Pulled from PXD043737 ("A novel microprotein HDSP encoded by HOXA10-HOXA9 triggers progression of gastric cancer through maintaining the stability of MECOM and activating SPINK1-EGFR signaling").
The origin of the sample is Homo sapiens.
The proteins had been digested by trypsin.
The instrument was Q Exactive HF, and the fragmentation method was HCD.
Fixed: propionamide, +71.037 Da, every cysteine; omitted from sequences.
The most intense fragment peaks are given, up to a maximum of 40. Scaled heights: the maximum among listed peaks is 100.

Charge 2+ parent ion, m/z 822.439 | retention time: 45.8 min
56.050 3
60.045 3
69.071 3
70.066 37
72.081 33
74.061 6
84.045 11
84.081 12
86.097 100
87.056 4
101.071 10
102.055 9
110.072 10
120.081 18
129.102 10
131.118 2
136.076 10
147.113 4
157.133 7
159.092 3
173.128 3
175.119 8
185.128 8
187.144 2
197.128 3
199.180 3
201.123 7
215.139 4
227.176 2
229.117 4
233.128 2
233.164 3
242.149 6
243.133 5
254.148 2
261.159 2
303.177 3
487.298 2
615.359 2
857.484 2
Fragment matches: imm S = 60.045, imm E-18 = 84.045, imm L/I = 86.097, imm Q = 101.071, imm E = 102.055, a2 = 157.133, imm W = 159.092, y1 = 175.119, b2 = 185.128, y2 = 303.177, y4 = 487.298, y5 = 615.359, y7 = 857.484
Proposed peptides:
- ALESSLWELQALQR: 90%
Calculated mass: 1642.8679 Da
Explained intensity: 46%
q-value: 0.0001
Precursor neutral mass: 1642.863 Da